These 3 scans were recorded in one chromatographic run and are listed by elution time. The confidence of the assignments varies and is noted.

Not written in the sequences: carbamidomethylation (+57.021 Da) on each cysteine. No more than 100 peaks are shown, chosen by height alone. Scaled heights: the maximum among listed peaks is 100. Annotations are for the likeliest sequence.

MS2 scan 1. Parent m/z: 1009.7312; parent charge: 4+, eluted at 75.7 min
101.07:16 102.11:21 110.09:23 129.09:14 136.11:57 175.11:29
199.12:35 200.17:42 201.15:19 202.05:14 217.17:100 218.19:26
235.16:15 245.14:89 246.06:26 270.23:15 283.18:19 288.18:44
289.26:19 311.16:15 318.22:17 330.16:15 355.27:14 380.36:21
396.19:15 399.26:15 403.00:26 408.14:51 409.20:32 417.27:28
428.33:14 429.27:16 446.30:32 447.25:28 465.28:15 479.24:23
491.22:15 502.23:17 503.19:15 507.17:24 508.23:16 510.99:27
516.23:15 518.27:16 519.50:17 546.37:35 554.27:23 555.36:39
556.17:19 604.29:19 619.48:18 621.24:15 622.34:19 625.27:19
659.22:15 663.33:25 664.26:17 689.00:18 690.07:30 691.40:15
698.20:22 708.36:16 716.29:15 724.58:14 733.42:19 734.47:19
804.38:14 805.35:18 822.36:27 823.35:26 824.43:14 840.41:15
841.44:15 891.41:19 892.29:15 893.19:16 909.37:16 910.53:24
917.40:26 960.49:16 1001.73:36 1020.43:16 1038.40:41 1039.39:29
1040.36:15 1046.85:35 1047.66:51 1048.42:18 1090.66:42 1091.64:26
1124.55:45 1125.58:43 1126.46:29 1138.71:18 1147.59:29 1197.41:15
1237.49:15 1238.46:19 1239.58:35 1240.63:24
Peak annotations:
175.11 → y1
288.18 → y2
417.27 → y3
554.27 → y4
625.27 → y5
840.41 → y7
1124.55 → y10
1239.58 → y11
689.00 → y12++
1046.85 → y19++
822.36 → b9
909.37 → b10
1038.40 → b11
555.36 → b12++
1237.49 → b13
1238.46 → b24++
399.26 → y3-H2O
891.41 → b10-H2O
1020.43 → b11-H2O
110.09 → immonium H
136.11 → immonium Y
1039.39 → b11 iso1
1240.63 → y11 iso1
Match: YPTAGSSSASEAQPFYVNSPYGITLAHN(deam)GNLTNAHELR (prob. 25%); alternatively YPTAGSSSASEAQPFYVNSPYGITLAHNGNLTN(deam)AHELR (prob. 10%)
Localization is not certain.

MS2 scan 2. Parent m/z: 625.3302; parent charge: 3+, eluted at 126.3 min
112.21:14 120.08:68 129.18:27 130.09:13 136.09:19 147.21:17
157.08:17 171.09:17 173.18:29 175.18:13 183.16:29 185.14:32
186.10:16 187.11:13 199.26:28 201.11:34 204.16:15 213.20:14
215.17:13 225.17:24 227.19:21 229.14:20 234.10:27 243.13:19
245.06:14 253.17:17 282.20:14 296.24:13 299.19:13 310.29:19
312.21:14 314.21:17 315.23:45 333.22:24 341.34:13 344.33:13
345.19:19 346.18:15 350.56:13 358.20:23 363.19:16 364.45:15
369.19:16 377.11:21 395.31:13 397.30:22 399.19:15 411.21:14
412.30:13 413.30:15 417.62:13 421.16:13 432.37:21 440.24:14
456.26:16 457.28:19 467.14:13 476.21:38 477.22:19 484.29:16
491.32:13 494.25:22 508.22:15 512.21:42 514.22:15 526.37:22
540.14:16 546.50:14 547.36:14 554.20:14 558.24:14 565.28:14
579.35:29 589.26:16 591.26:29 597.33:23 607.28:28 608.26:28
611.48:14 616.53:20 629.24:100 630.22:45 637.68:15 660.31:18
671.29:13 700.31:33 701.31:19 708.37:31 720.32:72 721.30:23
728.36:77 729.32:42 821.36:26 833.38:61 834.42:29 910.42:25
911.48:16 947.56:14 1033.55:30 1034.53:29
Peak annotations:
234.10 → y2
363.19 → y3
476.21 → y4
591.26 → y5
720.32 → y6
833.38 → y7
1033.55 → y9
253.17 → b2
457.28 → b4
514.22 → b5
629.24 → b6
315.23 → b6++
728.36 → b7
421.16 → b8++
345.19 → y3-H2O
512.21 → b10-H2O++
225.17 → a2
282.20 → a3
630.22 → b6 iso1
721.30 → y6 iso1
729.32 → b7 iso1
834.42 → y7 iso1
Match: (+26)-ILGM(ox)GDVLSLIEDIESK (prob. 90%)

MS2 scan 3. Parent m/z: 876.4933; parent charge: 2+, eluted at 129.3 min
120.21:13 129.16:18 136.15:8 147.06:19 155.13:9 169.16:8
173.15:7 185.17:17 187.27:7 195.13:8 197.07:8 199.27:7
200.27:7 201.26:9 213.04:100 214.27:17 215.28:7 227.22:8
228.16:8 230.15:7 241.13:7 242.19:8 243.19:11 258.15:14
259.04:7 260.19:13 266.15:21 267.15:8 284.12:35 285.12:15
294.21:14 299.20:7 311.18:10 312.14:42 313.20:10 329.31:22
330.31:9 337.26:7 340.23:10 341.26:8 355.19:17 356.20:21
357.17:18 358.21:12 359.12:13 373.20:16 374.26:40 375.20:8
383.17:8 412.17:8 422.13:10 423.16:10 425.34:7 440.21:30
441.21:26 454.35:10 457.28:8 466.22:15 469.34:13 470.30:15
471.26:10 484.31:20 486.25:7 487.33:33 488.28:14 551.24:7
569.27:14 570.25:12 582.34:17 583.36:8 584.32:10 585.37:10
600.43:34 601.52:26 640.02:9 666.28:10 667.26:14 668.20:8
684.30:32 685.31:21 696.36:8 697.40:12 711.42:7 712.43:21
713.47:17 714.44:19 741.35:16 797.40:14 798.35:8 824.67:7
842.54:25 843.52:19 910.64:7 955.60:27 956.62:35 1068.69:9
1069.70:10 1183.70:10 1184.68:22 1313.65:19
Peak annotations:
147.06 → y1
260.19 → y2
374.26 → y3
487.33 → y4
600.43 → y5
713.47 → y6
842.54 → y7
955.60 → y8
1068.69 → y9
1183.70 → y10
213.04 → b2
312.14 → b3
440.21 → b4
569.27 → b5
684.30 → b6
797.40 → b7
910.64 → b8
129.16 → y1-H2O
242.19 → y2-H2O
243.19 → y2-NH3
356.20 → y3-H2O
469.34 → y4-H2O
470.30 → y4-NH3
582.34 → y5-H2O
824.67 → y7-H2O
195.13 → b2-H2O
294.21 → b3-H2O
423.16 → b4-NH3
551.24 → b5-H2O
666.28 → b6-H2O
667.26 → b6-NH3
185.17 → a2
284.12 → a3
412.17 → a4
375.20 → y3 iso1
488.28 → y4 iso1
668.20 → b6-NH3 iso1
798.35 → b7 iso1
Match: (+26)-EGVQEDILEILLNLK (prob. 90%)

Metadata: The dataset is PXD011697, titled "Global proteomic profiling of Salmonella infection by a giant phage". Biological source: Salmonella phage SPN3US. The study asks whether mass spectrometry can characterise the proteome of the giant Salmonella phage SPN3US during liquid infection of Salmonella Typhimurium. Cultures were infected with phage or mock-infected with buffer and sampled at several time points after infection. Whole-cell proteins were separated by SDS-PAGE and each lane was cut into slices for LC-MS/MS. Sample details: material: cells; medium: M9CA medium with glucose. The digestion used trypsin. Instrument | Orbitrap Fusion Lumos. Fragment masses are of low resolution, good to about 0.5 m/z.